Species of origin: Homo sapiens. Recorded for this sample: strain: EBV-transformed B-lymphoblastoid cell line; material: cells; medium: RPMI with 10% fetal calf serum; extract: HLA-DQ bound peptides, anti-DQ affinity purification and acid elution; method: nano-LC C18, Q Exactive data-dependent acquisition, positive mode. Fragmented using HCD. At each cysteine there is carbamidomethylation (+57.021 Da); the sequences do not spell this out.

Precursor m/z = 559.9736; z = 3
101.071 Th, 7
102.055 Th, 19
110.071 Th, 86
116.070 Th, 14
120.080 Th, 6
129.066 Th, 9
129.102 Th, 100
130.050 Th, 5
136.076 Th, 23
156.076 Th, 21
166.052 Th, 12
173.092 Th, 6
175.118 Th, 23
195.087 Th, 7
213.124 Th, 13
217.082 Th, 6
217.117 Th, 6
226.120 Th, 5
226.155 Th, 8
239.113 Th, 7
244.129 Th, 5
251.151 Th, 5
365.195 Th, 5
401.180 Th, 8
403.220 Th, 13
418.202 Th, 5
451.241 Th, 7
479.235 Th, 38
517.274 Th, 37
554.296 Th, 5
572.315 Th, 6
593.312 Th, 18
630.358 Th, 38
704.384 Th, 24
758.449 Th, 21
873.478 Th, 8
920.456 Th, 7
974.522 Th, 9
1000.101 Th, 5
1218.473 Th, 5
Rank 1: [-17.0265]-QPRNPKTDKLVNER, 0.99
Modifications: cyclisation to pyroglutamate on the N-terminus | Formula: C71H120N24O23 | Monoisotopic mass: 1676.8958 Da | Intensity explained: 43% | Bonds covered: 9 of 13 | Protein's organism: Homo sapiens | Observed mass: 1676.899 Da | Stretches of unproven order: Q1-R3, P5-K6, N12-E13
Explained peaks:
- immonium Q, 101.071
- immonium E, 102.055
- y1, 175.118
- b3, 365.195
- y3-NH3, 401.180
- b7++, 403.220
- y3, 418.202
- a4, 451.241
- b4, 479.235
- y4, 517.274
- p-NH3+++, 554.296
- b10-H2O++, 572.315
- y5, 630.358
- b6, 704.384
- y6, 758.449
- y7, 873.478
- b8, 920.456
- y8, 974.522